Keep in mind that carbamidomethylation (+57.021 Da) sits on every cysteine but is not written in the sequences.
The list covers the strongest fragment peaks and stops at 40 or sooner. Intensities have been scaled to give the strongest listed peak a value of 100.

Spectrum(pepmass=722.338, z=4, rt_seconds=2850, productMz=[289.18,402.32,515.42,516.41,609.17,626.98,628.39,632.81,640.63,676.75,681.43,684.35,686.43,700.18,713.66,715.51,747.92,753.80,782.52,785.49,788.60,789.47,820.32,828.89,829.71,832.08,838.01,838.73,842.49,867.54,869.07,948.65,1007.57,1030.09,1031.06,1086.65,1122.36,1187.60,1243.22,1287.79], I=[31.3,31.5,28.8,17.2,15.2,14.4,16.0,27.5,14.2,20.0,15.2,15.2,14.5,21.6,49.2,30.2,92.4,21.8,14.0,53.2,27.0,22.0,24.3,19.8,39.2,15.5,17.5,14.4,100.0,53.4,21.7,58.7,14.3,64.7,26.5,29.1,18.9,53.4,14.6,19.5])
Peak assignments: nothing assigned
Match: unidentified

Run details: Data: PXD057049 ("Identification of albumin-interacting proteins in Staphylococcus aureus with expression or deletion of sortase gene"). Material from Staphylococcus aureus was analysed. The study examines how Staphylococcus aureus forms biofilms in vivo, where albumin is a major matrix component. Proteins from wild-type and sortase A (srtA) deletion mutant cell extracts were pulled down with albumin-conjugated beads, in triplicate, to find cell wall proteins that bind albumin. Recorded for this sample: genotype: wild type; treatment: albumin bait; extract: albumin pull-down. Peptides were produced with trypsin as the protease. Fragment spectra were generated by CID and measured on LTQ Orbitrap Elite. Fragment masses are of low resolution, good to about 0.5 m/z.